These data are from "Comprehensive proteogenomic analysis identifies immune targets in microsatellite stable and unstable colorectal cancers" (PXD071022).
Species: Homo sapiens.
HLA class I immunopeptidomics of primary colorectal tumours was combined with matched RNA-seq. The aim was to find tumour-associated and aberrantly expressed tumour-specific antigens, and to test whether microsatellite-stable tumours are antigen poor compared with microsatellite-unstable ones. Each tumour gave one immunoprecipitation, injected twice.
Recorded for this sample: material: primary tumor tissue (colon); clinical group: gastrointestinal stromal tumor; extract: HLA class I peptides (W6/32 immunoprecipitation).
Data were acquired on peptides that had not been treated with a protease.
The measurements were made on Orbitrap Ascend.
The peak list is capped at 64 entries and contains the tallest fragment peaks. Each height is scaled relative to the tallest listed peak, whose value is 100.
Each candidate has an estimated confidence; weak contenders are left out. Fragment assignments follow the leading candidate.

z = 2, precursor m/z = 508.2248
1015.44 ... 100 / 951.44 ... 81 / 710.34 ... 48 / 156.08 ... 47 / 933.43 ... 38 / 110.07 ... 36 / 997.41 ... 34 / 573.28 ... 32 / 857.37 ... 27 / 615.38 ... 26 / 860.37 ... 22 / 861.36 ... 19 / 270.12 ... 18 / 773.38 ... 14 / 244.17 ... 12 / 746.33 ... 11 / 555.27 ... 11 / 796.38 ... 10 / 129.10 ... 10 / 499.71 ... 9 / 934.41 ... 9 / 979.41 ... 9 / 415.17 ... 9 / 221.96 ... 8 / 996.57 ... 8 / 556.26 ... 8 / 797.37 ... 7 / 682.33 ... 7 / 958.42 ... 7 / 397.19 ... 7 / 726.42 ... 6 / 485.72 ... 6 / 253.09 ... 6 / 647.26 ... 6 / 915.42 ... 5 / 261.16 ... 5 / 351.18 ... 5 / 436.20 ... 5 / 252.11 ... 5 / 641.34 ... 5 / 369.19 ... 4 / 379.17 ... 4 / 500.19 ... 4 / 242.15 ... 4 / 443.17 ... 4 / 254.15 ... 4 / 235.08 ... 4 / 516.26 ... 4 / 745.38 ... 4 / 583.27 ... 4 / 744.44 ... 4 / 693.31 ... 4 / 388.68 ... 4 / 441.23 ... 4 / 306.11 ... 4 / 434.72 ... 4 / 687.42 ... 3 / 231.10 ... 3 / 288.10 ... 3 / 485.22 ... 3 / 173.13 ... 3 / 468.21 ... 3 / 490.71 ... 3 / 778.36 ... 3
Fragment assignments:
156.08 → y(1) +H
270.12 → y(2) +N
369.19 → y(3) +V
516.26 → y(4) +F
573.28 → y(5) +G
710.34 → y(6) +H
857.37 → y(7) +M(+15.99)
958.42 → y(8) +T
306.11 → b(3) +GTM(+15.99)
443.17 → b(4) +H
500.19 → b(5) +G
647.26 → b(6) +F
746.33 → b(7) +V
860.37 → b(8) +N
252.11 → y(2)-H2O
253.09 → y(2)-NH3
351.18 → y(3)-H2O
556.26 → y(5)-NH3
693.31 → y(6)-NH3
288.10 → b(3)-H2O
436.20 → b(5)-CH4SO
583.27 → b(6)-CH4SO
682.33 → b(7)-CH4SO
796.38 → b(8)-CH4SO
415.17 → a(4)
499.71 → prec-NH3++
1015.44 → prec
441.23 → int HGFV
110.07 → imm. H
First choice: GTM(+15.99)HGFVNH
How sure: very strong
Modifications: oxidation on M3; Chemical formula: C43H62N14O13S; Monoisotopic mass: 1014.4341 Da; Explained intensity: 55%; From protein: Anoctamin-1 (ANO1, Q5XXA6); Measured neutral mass: 1014.435 Da; Order not shown by the fragments: none